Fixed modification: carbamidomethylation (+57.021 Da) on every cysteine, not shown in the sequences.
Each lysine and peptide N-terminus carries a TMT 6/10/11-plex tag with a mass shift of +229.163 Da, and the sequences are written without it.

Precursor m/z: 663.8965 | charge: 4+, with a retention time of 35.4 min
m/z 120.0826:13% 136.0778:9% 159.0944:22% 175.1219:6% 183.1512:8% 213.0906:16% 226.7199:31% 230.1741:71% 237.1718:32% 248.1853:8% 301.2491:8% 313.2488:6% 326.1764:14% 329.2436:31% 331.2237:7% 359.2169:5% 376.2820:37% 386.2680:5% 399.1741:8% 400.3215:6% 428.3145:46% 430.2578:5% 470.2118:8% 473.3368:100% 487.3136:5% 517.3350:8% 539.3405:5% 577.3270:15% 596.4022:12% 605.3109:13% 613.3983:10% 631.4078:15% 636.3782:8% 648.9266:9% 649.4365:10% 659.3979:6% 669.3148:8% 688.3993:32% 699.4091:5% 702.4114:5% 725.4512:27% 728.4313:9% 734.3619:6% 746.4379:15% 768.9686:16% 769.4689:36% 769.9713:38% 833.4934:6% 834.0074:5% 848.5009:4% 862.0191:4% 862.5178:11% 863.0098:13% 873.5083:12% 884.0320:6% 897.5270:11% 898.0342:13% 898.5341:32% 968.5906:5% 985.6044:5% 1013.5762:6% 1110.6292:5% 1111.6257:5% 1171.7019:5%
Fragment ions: 159.0944 = immonium W; 213.0906 = int PD; 230.1741 = whole tag; 237.1718 = y2^2; 301.2491 = a1; 329.2436 = b1; 376.2820 = y1; 399.1741 = int PDW; 400.3215 = a2; 428.3145 = b2; 470.2118 = int PDWA; 473.3368 = y2; 487.3136 = int EK; 596.4022 = b4; 613.3983 = y4-H2O; 631.4078 = y4; 659.3979 = precursor-H2O^4; 699.4091 = int EKPD; 725.4512 = b5; 728.4313 = y5-H2O; 746.4379 = y5; 768.9686 = b10^2; 897.5270 = b12^2; 898.0342 = b12^2 isotope
First choice: VVPAEIEKPDWAIDGTPK [0.99]
Elemental formula: C114[13C]12H201N24[15N]3O34; Calculated monoisotopic mass: 2651.5143 Da; Precursor error: +16.0 ppm; Observed mass: 2651.557 Da; Order not fixed by the main ion series: P3-A4, I6-D10, W11-A12, G15-T16

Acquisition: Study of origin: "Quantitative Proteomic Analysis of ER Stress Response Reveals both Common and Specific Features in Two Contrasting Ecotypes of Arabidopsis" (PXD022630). Sample origin: Arabidopsis thaliana. Conditions of this sample: material: whole seedlings. The protease here was trypsin. Mass spectrometer Q Exactive, fragmentation HCD.